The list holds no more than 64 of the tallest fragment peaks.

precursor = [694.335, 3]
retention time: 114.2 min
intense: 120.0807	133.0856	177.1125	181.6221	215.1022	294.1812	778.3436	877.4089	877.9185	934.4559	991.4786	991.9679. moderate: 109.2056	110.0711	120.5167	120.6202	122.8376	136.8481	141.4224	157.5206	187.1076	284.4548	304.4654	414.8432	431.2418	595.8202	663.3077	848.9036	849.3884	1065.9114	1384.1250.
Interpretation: VDLGFEDDIREVFDHFK, 90%
Mods: none; Formula: C95H137N23O30; Monoisotopic mass: 2079.9902 Da; Share of listed intensity explained: 45%; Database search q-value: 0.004; Protein: DEAD-box ATP-dependent RNA helicase 35 (RH35, Q9LU46); Taxon: Arabidopsis thaliana; Observed mass: 2079.983 Da; Specificity: one end was not made by the enzyme
Identified fragments: 294.18 (y2) | 431.24 (y3) | 595.82 (y9^2) | 848.90 (y13^2) | 877.41 (y14^2) | 991.48 (y16^2) | 215.10 (b2) | 187.11 (a2) | 110.07 (imm H) | 120.08 (imm F) | 877.92 (y14^2 13C)

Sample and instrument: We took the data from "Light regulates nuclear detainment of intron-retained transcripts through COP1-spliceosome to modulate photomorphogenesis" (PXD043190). Sample species: Arabidopsis thaliana. The sample: genotype: DCS2 overexpression (YFP tag); treatment: immunoprecipitation bait DCS2 (YFP tag). The protein sample was treated with trypsin for digestion. The instrument was Orbitrap Fusion, and the fragmentation method was HCD.